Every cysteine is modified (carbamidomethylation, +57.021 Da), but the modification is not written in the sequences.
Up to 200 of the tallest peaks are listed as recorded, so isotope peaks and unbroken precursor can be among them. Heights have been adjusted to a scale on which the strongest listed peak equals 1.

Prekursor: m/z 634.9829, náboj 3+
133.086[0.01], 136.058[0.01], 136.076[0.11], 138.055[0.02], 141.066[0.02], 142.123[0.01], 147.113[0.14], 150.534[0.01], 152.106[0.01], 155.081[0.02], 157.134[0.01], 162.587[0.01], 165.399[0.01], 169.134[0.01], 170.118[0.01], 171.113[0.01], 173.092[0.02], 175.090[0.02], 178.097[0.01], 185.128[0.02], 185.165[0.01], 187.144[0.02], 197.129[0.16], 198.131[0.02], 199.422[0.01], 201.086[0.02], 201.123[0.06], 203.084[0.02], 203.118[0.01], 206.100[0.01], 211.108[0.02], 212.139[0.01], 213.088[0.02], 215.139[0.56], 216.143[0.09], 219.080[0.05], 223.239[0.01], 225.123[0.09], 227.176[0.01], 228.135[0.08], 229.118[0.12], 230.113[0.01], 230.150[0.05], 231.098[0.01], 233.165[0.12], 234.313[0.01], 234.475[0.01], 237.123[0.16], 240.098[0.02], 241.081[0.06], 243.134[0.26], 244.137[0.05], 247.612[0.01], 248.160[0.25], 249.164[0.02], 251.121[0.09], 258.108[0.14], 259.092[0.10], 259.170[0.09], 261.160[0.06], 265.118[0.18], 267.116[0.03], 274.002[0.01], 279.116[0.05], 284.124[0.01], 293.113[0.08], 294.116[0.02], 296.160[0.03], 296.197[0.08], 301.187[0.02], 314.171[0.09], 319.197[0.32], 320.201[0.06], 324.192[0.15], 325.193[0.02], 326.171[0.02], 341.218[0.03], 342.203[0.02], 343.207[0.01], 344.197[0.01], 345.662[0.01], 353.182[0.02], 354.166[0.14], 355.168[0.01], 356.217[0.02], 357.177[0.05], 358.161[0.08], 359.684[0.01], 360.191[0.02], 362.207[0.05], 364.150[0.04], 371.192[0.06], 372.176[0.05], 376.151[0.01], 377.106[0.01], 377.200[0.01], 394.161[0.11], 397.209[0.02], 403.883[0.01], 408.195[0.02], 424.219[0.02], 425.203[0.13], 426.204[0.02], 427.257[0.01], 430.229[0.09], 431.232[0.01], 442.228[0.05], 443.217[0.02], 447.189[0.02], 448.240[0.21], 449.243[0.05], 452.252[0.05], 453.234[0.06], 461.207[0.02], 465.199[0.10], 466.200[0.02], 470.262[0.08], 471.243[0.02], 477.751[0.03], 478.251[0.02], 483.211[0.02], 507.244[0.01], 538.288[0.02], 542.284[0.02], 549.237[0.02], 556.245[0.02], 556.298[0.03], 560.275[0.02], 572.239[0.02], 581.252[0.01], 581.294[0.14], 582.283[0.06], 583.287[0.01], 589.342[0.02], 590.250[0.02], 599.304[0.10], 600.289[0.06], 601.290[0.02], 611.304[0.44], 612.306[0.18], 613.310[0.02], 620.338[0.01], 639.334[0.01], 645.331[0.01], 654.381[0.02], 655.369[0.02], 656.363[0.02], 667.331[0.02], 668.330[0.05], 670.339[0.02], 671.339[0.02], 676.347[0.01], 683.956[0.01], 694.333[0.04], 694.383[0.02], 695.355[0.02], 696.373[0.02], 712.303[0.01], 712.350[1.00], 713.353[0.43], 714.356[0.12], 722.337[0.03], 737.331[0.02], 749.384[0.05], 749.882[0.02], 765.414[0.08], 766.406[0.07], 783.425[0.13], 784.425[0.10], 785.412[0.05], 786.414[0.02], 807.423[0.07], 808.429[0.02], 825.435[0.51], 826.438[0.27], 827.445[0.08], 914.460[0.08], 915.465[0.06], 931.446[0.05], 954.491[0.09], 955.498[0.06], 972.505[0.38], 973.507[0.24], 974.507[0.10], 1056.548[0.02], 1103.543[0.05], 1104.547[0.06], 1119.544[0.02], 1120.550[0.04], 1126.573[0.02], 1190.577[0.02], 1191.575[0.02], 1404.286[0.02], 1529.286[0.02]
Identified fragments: 147.113 y(1) +K, 248.160 y(2) +T, 319.197 y(3) +A, 448.240 y(4) +E, 611.304 y(5) +Y, 712.350 y(6) +T, 825.435 y(7) +L, 972.505 y(8) +F, 1119.544 y(9) +M(+15.99), 560.275 y(9) 2+, 1190.577 y(10) +A, 243.134 b(2) +EL, 342.203 b(3) +V, 470.262 b(4) +Q, 599.304 b(5) +E, 783.425 b(7) +LA, 230.150 y(2)-H2O, 301.187 y(3)-H2O, 430.229 y(4)-H2O, 807.423 y(7)-H2O, 954.491 y(8)-H2O, 477.751 y(8)-H2O 2+, 1126.573 y(10)-CH4SO, 225.123 b(2)-H2O, 324.192 b(3)-H2O, 452.252 b(4)-H2O, 453.234 b(4)-NH3, 581.294 b(5)-H2O, 582.283 b(5)-NH3, 694.383 b(6)-H2O, 695.355 b(6)-NH3, 765.414 b(7)-H2O, 215.139 a(2), 155.081 int AT-H2O, 157.134 int LA-CO, 173.092 int AT, 185.128 int LA, 201.086 int EA, 219.080 int AM(+15.99), 228.135 int VQ, 230.113 int QE-CO, 233.165 int FL-CO, 237.123 int TY-CO, 240.098 int QE-H2O, 258.108 int QE, 261.160 int FL, 265.118 int TY, 293.113 int YE, 296.160 int ELA-H2O, 314.171 int ELA, 341.218 int LVQ, 344.197 int FLT-H2O, 353.182 int QEL-H2O, 357.177 int VQE, 362.207 int FLT, 364.150 int YEA, 371.192 int QEL, 376.151 int TYE-H2O, 394.161 int TYE, 408.195 int M(+15.99)FL, 442.228 int QELA, 461.207 int ELAM(+15.99), 465.199 int TYEA, 507.244 int LTYE, 136.076 imm Y, 216.143 a(2) 13C, 244.137 b(2) 13C, 249.164 y(2) 13C, 294.116 int YE 13C, 320.201 y(3) 13C, 325.193 b(3)-H2O 13C, 431.232 y(4)-H2O 13C, 449.243 y(4) 13C, 466.200 int TYEA 13C, 478.251 y(8)-H2O 2+ 13C, 583.287 b(5)-NH3 13C, 612.306 y(5) 13C, 613.310 y(5) 13C2, 713.353 y(6) 13C, 714.356 y(6) 13C2, 784.425 b(7) 13C, 808.429 y(7)-H2O 13C, 826.438 y(7) 13C, 827.445 y(7) 13C2, 955.498 y(8)-H2O 13C, 973.507 y(8) 13C, 974.507 y(8) 13C2, 1120.550 y(9) 13C, 1191.575 y(10) 13C
Matches: {"ELVQELAM(+15.99)FLTYEATK via the M+1 peak": 0.85}
Molecular formula: C86H136N18O28S | Monoisotopic mass: 1900.9492 Da

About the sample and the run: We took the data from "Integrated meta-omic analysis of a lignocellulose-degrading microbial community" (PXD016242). Digestion: trypsin. Note that the data were acquired on Q Exactive with HCD fragmentation.